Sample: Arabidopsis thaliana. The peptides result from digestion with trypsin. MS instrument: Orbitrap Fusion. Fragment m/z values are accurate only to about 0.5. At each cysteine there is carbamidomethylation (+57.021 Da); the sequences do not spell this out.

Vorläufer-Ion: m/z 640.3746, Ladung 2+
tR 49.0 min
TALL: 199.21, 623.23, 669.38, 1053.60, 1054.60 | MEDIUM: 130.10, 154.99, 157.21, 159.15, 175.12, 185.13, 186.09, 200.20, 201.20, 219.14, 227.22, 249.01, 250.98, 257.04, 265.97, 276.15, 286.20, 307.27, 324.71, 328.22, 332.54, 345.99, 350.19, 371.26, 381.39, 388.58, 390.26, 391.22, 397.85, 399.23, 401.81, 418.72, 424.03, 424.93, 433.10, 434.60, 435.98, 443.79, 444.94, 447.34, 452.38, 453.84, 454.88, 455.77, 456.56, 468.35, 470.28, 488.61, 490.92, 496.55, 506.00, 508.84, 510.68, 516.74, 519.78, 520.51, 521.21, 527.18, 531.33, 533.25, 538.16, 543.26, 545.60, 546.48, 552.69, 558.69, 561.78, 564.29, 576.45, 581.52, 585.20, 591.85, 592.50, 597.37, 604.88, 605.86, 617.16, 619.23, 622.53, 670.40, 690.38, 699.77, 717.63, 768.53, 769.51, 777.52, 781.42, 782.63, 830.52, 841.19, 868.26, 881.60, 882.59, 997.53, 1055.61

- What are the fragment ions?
  175.12 [y1 +R] | 276.15 [y2 +T] | 669.38 [y5 +FVF] | 768.53 [y6 +V] | 881.60 [y7 +L] | 1053.60 [y9 +GD] | 227.22 [b2 +LI] | 399.23 [b4 +GD] | 199.21 [a2] | 371.26 [a4] | 670.40 [y5 13C] | 882.59 [y7 13C]

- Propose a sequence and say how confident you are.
  LIGDLVFVFTR
Probability: 99%

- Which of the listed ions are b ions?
  b2 and b4.

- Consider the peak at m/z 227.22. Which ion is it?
  The identity of the m/z 227.22 peak is b2: the first 2 residues (LI), charge 1+.

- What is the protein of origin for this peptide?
  Peptidase A1 domain-containing protein (At1g66180, A0A5S9WPU0), residues 353 to 363; number of other genes with the same peptide: 2.